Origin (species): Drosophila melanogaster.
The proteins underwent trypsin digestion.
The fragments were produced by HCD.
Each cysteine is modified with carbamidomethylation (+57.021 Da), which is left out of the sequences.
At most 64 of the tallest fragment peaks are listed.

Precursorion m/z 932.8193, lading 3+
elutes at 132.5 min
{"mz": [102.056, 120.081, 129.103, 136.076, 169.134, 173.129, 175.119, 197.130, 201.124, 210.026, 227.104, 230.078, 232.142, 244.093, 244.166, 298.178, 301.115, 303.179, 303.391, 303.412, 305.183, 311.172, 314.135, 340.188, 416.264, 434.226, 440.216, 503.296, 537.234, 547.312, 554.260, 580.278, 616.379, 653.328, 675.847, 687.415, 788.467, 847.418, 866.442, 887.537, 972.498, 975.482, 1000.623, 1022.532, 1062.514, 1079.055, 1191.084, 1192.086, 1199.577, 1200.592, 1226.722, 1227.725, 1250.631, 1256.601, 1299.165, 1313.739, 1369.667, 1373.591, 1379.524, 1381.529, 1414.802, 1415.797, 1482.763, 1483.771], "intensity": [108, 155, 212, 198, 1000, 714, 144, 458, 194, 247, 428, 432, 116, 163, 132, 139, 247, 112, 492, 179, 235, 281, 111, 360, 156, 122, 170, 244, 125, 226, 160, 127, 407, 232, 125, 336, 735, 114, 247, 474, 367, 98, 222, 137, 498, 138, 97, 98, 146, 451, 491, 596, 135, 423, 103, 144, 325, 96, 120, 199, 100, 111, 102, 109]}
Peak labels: y3 305.18 | y4 434.23 | y5 547.31 | y8 847.42 | y9 975.48 | y10 1062.51 | y11 1199.58 | y12 1256.60 | y13 1369.67 | y14 1482.76 | y18++ 972.50 | y20++ 1079.06 | y22++ 1200.59 | b2 201.12 | b3 298.18 | y1-H2O 129.10 | y22-NH3++ 1192.09 | a2 173.13 | int(AND) 301.12 | int(PVN) 311.17 | int(PVNE) 440.22 | int(PVNEN) 554.26 | int(PVNENV) 653.33 | E immonium 102.06 | F immonium 120.08 | y14 isotope 1483.77
Call: SLPVNENVFNSLILGHSQANDLESAK
Confidence: 99%
Elemental formula: C121H194N34O42; Error: +9.7 ppm; Explained intensity: 38%; Cleavages seen: 15 of 25; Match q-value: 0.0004; From protein: Leucine-rich PPR motif-containing protein, mitochondrial (bsf, Q9VJ86); Location: 205-230; Protein's organism: Drosophila melanogaster; Residues the ladder does not order: S1-L2, N5-E6, N7-V8, F9-L12, A19-D21, S24-K26